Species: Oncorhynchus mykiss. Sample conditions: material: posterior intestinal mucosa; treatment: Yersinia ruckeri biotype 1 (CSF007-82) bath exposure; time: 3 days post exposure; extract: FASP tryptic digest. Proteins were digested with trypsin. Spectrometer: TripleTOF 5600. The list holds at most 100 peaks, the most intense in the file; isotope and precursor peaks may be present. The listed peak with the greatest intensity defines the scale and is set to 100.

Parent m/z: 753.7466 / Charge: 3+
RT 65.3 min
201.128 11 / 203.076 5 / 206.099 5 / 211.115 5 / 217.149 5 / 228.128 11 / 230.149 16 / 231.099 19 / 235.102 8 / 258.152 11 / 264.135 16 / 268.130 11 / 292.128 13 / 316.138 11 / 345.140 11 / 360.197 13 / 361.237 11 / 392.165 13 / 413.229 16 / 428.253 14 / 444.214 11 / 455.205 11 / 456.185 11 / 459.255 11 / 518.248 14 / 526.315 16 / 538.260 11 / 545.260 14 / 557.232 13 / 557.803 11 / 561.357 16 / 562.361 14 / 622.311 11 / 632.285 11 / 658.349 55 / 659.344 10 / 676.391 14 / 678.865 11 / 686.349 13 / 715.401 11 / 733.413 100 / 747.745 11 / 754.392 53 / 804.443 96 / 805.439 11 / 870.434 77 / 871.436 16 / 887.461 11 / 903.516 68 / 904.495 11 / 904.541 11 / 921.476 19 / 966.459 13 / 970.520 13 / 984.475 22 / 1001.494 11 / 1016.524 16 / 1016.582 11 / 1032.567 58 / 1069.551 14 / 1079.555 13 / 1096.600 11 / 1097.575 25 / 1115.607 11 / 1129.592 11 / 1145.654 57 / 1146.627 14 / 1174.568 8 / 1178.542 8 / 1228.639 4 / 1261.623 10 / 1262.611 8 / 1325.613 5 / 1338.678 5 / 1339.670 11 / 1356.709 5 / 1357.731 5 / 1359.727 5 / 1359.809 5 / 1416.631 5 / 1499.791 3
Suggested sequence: QVGGMTKPTTIIEVAGDTVTLK
Chance of being right: 90%
Elemental formula: C98H171N25O33S | Monoisotopic mass: 2258.2192 Da | Error: -0.5 ppm | Cleavages seen: 8 of 21 | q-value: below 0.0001 | Source protein: Fatty acid-binding protein, heart (fabp3, O13008) | Species: Oncorhynchus mykiss | Neutral mass: 2258.218 Da
Annotation:
TK internal	230.149
b3-NH3	268.130
AGDT internal	345.140
TKPT internal	428.253
b5-H2O	455.205
b5-NH3	456.185
b6-NH3	557.232
b11²⁺	557.803
y5	561.357
y6	676.391
b13²⁺	678.865
y7-H2O	715.401
y7	733.413
precursor-H2O³⁺	747.745
y8	804.443
y9	903.516
b10-NH3	984.475
b10	1001.494
y10	1032.567
b11-H2O	1096.600
b11-NH3	1097.575
y11	1145.654
b13-NH3	1339.670
b13	1356.709